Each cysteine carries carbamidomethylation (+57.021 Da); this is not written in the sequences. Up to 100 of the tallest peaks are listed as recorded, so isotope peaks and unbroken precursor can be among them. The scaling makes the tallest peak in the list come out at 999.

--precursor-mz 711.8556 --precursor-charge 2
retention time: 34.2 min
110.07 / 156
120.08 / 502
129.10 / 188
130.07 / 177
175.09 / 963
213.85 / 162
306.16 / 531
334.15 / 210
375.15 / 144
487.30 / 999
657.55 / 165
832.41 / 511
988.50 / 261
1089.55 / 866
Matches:
1) FWTGVTEDPKSR - fairly high
PTMs: none
Formula: C64H95N17O20
Theoretical neutral mass: 1421.6939 Da
Explained intensity: 66%
Backbone bonds with an ion: 4 of 11
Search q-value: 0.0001
Measured neutral mass: 1421.697 Da
Residues whose order the peaks leave open: F1-W2, G4-V5, T6-D8, P9-R12
Annotated peaks: imm F 120.08, a2 306.16, b2 334.15, y4 487.30, y7 832.41, y9 988.50, y10 1089.55

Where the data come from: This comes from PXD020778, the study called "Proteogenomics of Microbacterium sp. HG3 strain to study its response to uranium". Sample origin: Microbacterium sp. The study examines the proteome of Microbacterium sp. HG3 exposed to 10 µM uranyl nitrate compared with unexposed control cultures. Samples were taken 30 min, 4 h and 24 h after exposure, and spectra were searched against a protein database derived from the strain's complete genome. Experimental condition: strain: HG3. Enzymatic digestion was performed using trypsin. Note that the instrument was Q Exactive HF.